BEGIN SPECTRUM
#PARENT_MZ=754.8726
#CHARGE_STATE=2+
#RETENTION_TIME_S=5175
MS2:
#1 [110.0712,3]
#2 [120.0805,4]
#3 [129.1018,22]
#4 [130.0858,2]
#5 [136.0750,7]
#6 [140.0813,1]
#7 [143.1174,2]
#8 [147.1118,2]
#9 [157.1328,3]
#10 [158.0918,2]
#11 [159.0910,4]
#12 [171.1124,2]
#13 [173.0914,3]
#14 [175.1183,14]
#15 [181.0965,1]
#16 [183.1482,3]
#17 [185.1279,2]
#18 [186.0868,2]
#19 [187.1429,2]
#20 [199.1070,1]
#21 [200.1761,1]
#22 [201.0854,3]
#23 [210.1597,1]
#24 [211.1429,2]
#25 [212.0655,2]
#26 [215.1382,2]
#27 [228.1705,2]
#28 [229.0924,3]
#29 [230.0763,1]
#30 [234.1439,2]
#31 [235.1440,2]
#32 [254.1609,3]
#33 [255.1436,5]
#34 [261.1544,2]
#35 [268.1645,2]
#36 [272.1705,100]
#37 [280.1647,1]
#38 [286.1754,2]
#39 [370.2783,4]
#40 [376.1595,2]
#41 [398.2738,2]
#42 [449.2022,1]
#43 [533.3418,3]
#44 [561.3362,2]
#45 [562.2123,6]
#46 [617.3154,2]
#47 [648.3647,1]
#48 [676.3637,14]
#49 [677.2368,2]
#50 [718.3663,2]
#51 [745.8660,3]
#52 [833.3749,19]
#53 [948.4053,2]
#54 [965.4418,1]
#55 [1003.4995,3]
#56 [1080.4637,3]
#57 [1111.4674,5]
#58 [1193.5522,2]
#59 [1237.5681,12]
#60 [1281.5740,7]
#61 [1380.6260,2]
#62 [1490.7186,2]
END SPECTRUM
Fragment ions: 175.1183 -> y1, 272.1705 -> y2, 833.3749 -> y7, 948.4053 -> y8, 1111.4674 -> y9, 1281.5740 -> y11, 1380.6260 -> y12, 228.1705 -> b2, 398.2738 -> b4, 561.3362 -> b5, 676.3637 -> b6, 1237.5681 -> b11, 158.0918 -> y1-NH3, 254.1609 -> y2-H2O, 255.1436 -> y2-NH3, 210.1597 -> b2-H2O, 211.1429 -> b2-NH3, 268.1645 -> b3-NH3, 200.1761 -> a2, 370.2783 -> a4, 533.3418 -> a5, 648.3647 -> a6, 745.8660 -> precursor-H2O^2, 143.1174 -> int. GI-CO, 171.1124 -> int. GI, 449.2022 -> int. GIYD, 562.2123 -> int. PFSDD, 120.0805 -> F immonium, 136.0750 -> Y immonium
Putative peptide: KVGIYDPFSDDPR (99%)
PTMs: none; Elemental formula: C68H101N17O22; Explained intensity: 72%; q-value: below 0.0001; Order taken from the database: G3-I4, P7-D11

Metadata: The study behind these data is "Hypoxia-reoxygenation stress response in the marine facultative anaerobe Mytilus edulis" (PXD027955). The sample material stems from Mytilus edulis. Sample conditions: material: digestive gland mitochondria; extract: phosphoprotein enrichment; treatment: normoxic control. The proteins had been digested by trypsin. The mass spectrometer used for acquisition was Q Exactive.